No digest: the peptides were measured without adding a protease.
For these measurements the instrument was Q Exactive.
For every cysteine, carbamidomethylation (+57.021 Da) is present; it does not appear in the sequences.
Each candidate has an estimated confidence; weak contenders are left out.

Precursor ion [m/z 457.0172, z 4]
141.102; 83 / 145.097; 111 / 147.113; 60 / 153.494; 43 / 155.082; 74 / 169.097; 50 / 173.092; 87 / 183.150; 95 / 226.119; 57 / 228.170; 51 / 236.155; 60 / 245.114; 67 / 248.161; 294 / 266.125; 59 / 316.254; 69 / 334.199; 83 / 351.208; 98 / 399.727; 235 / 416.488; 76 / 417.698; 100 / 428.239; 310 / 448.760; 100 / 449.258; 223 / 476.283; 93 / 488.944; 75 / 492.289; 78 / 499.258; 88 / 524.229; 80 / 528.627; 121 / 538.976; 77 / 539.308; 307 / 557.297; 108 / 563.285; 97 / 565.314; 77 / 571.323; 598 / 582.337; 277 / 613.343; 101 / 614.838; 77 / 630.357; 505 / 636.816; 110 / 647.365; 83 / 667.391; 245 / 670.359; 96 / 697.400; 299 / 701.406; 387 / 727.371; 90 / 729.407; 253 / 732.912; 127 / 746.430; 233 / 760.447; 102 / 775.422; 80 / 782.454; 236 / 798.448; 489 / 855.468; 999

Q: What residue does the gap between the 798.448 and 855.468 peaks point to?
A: Difference 57.020, in line with glycine (G) (residue mass 57.021).

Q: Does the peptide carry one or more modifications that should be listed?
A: The answer is no.

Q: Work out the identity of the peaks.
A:
ion	m/z
y1	147.113
y2	248.161
y5	630.357
y7	798.448
y7²⁺	399.727
y8	855.468
y8²⁺	428.239
y9²⁺	492.289
y14³⁺	538.976
y15³⁺	571.323
a2	183.150
internal PA-CO	141.102
internal GP	155.082
internal PA	169.097
internal GPA	226.119
internal PLRSQ	582.337
internal PLRSQF	729.407

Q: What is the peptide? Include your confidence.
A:
#1 LPLRSQFKGPAPRETK 0.99